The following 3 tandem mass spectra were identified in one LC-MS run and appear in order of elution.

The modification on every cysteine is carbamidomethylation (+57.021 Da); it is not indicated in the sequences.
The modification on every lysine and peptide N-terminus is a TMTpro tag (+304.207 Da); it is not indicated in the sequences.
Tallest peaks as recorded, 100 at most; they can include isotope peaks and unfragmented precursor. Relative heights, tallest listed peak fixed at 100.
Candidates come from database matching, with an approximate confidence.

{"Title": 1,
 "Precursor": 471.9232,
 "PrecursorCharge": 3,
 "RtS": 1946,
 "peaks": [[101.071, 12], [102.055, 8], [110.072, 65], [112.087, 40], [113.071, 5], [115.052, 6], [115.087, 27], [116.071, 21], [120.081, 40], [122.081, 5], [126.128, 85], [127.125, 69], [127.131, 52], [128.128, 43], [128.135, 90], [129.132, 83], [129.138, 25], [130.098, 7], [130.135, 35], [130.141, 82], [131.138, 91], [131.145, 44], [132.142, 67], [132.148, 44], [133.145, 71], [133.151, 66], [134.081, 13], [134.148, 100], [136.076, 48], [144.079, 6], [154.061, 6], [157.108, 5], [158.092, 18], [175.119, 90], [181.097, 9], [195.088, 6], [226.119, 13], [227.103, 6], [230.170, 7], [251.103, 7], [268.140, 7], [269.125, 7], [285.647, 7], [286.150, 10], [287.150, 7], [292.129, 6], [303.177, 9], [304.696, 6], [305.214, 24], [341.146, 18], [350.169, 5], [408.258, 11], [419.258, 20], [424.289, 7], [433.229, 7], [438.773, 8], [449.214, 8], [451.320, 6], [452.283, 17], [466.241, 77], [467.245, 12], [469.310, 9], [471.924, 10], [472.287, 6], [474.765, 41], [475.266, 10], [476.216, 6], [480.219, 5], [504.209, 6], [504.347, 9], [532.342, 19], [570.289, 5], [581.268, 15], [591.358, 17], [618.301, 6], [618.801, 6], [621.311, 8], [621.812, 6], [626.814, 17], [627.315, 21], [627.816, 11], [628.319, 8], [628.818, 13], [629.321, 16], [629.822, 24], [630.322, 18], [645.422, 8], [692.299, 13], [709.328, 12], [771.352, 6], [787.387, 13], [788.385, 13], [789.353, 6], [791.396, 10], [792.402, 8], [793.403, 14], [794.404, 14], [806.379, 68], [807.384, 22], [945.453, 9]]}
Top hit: FRPQDYQR
Confidence: confident, 99%
Calculated monoisotopic mass: 1412.7485 Da; Source protein: Thiamine-triphosphatase (THTPA, Q9BU02); Protein's organism: Homo sapiens; Order not shown by the fragments: none
Annotation: immonium Q (101.071) | immonium R-NH3 (112.087) | immonium F (120.081) | reporter ion (126.128) | reporter ion (127.125) | reporter ion (127.131) | reporter ion (128.128) | reporter ion (128.135) | reporter ion (129.132) | reporter ion (129.138) | reporter ion (130.135) | reporter ion (130.141) | reporter ion (131.138) | reporter ion (131.145) | reporter ion (132.142) | reporter ion (132.148) | reporter ion (133.145) | reporter ion (133.151) | reporter ion (134.148) | immonium Y (136.076) | y1-H2O (157.108) | y1-NH3 (158.092) | y1 (175.119) | int PQ (226.119) | y2-NH3 (286.150) | int YQ (292.129) | y2 (303.177) | b2(2+) (304.696) | cleaved tag (305.214) | int PQD (341.146) | a1 (424.289) | y3-NH3 (449.214) | b1 (452.283) | y3 (466.241) | y3 iso1 (467.245) | precursor(3+) (471.924) | b5(2+) (474.765) | b5(2+) iso1 (475.266) | int PQDY (504.209) | y4 (581.268) | b2-NH3 (591.358) | y5-NH3 (692.299) | y5 (709.328) | y6-NH3 (789.353) | y6 (806.379) | y6 iso1 (807.384) | y7-NH3 (945.453)

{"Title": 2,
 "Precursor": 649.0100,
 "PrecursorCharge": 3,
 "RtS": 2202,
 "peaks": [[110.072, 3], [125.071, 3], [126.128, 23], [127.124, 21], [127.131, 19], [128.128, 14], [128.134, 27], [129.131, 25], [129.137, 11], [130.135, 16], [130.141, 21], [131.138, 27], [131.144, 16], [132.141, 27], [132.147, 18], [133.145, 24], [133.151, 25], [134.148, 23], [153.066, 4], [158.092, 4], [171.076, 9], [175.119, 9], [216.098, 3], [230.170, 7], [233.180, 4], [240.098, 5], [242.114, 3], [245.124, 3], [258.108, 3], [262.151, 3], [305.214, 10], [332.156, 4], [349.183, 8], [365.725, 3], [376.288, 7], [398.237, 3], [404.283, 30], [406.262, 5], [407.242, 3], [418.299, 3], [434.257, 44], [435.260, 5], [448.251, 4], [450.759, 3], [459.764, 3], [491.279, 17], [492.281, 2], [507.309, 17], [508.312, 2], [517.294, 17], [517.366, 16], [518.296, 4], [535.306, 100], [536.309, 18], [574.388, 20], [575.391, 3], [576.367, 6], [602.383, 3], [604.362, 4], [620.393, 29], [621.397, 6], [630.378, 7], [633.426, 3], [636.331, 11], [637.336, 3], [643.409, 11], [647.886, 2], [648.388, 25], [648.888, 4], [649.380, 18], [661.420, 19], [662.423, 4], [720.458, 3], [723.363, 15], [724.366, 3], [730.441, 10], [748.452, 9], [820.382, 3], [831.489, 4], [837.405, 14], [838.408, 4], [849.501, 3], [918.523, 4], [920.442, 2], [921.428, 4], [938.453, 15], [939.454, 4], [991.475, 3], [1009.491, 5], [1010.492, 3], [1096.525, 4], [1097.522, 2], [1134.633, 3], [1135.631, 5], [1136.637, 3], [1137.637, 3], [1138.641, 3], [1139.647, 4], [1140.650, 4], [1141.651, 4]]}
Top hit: VLGSSTSATNSTSVSSR
Confidence: confident, 99%
Calculated monoisotopic mass: 1944.0085 Da; Source protein: PCNA-associated factor (PCLAF, Q15004); Protein's organism: Homo sapiens; Order not shown by the fragments: T12-S13
Annotation: reporter ion (126.128) | reporter ion (127.124) | reporter ion (127.131) | reporter ion (128.128) | reporter ion (128.134) | reporter ion (129.131) | reporter ion (129.137) | reporter ion (130.135) | reporter ion (130.141) | reporter ion (131.138) | reporter ion (131.144) | reporter ion (132.141) | reporter ion (132.147) | reporter ion (133.145) | reporter ion (133.151) | reporter ion (134.148) | y1-NH3 (158.092) | y1 (175.119) | y2-NH3 (245.124) | y2 (262.151) | cleaved tag (305.214) | y3-NH3 (332.156) | y3 (349.183) | a1 (376.288) | b1 (404.283) | y4 (448.251) | b2 (517.366) | b3 (574.388) | b3 iso1 (575.391) | a4 (633.426) | y6 (636.331) | y6 iso1 (637.336) | b4-H2O (643.409) | b4 (661.420) | b4 iso1 (662.423) | a5 (720.458) | y7 (723.363) | y7 iso1 (724.366) | b5-H2O (730.441) | b5 (748.452) | y8-NH3 (820.382) | b6-H2O (831.489) | y8 (837.405) | y8 iso1 (838.408) | b6 (849.501) | b7-H2O (918.523) | y9-H2O (920.442) | y9-NH3 (921.428) | y9 (938.453) | y9 iso1 (939.454) | y10-H2O (991.475) | y10 (1009.491) | y10 iso1 (1010.492) | y11 (1096.525) | y11 iso1 (1097.522)

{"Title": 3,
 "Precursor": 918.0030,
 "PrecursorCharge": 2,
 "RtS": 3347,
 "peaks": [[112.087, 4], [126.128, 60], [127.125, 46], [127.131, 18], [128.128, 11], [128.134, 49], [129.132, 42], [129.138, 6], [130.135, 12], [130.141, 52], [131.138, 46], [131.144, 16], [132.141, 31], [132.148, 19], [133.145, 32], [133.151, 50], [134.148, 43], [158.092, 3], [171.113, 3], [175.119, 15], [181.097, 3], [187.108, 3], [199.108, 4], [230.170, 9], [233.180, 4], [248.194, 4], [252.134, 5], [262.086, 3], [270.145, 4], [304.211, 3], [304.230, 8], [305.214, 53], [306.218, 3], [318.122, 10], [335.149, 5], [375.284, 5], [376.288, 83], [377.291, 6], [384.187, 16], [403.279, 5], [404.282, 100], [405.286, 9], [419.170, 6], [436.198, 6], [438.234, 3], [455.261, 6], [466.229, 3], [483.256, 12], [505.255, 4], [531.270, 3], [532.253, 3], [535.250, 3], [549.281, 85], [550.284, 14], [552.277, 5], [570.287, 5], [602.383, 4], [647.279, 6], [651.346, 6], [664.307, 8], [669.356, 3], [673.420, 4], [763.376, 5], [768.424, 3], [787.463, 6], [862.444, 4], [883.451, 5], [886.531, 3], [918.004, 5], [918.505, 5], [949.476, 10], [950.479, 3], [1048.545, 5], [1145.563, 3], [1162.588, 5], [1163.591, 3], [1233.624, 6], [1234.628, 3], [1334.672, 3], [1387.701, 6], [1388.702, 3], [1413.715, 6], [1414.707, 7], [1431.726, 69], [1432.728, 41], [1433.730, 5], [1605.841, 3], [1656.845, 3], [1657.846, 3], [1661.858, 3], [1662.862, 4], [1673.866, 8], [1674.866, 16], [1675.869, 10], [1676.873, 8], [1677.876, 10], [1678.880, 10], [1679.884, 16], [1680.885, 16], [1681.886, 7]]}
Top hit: VPTANVSVVDLTCR
Confidence: confident, 99%
Calculated monoisotopic mass: 1833.9943 Da; Source protein: Glyceraldehyde-3-phosphate dehydrogenase (GAPDH, P04406); Protein's organism: Homo sapiens; Order not shown by the fragments: none
Annotation: immonium R-NH3 (112.087) | reporter ion (126.128) | reporter ion (127.125) | reporter ion (127.131) | reporter ion (128.128) | reporter ion (128.134) | reporter ion (129.132) | reporter ion (129.138) | reporter ion (130.135) | reporter ion (130.141) | reporter ion (131.138) | reporter ion (131.144) | reporter ion (132.141) | reporter ion (132.148) | reporter ion (133.145) | reporter ion (133.151) | reporter ion (134.148) | y1-NH3 (158.092) | int PT-CO (171.113) | y1 (175.119) | int PT-H2O (181.097) | int VS (187.108) | int PT (199.108) | int PTA-H2O (252.134) | int TC (262.086) | int PTA (270.145) | cleaved tag (305.214) | cleaved tag iso1 (306.218) | y2-NH3 (318.122) | y2 (335.149) | a1 (376.288) | a1 iso1 (377.291) | int PTAN (384.187) | b1 (404.282) | b1 iso1 (405.286) | y3-NH3 (419.170) | y3 (436.198) | int PTANV (483.256) | y4-H2O (531.270) | y4-NH3 (532.253) | y4 (549.281) | y4 iso1 (550.284) | int PTANVS (570.287) | b3 (602.383) | y5-NH3 (647.279) | y5 (664.307) | b4 (673.420) | y6 (763.376) | b5 (787.463) | y7 (862.444) | b6 (886.531) | precursor(2+) (918.004) | precursor(2+) iso1 (918.505) | y8 (949.476) | y8 iso1 (950.479) | y9 (1048.545) | y10-NH3 (1145.563) | y10 (1162.588) | y10 iso1 (1163.591) | y11 (1233.624) | y11 iso1 (1234.628) | y12 (1334.672) | y13-H2O (1413.715) | y13-NH3 (1414.707) | y13 (1431.726) | y13 iso1 (1432.728) | y13 iso2 (1433.730)

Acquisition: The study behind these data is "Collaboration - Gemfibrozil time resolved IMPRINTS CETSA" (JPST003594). The sample derives from Homo sapiens. Recorded for this sample: strain: PC3; fraction: 12. Digestion: trypsin. Instrument: Q Exactive; fragmentation: HCD.